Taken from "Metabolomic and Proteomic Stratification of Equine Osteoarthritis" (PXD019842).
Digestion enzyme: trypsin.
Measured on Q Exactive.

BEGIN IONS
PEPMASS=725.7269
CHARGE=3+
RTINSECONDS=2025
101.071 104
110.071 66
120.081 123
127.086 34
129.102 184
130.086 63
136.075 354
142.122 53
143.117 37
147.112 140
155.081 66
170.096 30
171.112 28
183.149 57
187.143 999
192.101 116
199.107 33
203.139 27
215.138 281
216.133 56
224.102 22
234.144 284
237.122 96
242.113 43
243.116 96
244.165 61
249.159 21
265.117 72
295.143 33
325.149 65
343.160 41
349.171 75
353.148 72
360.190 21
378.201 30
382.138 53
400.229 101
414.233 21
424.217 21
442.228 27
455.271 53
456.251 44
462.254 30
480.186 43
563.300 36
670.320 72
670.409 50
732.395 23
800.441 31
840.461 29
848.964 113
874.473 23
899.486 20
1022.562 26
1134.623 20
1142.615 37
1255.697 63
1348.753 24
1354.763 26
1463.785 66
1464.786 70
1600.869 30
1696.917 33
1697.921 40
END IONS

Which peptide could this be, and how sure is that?
TIYTPGSTVLYRIFTLDSK [0.99]

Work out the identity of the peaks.
* 187.143 = a2
* 136.075 = Y immonium
* 234.144 = y2
* 215.138 = b2
* 129.102 = y1-H2O
* 147.112 = y1
* 120.081 = F immonium
* 848.964 = y15^2
* 237.122 = int YT-CO
* 349.171 = y3
* 265.117 = int YT
* 155.081 = int PG
* 130.086 = y1-NH3
* 1255.697 = y10
* 216.133 = y2-H2O
* 242.113 = int PGS
* 343.160 = int TPGS
* 1697.921 = y15+i
* 1142.615 = y9
* 563.300 = y5
* 127.086 = int PG-CO
* 199.107 = int TP
* 1696.917 = y15
* 800.441 = y14^2
* 378.201 = b3
* 462.254 = y4
* 171.112 = int TP-CO
* 442.228 = int PGSTV
* 1354.763 = y11
* 224.102 = int PGS-H2O
* 360.190 = b3-H2O
* 899.486 = y16^2

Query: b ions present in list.
b2 and b3.

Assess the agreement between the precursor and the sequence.
The computed m/z is 725.7281; the error is therefore -1.6 ppm.

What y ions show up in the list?
y1, y2, y3, y4, y5, y9, y10, y11, y14, y15 and y16.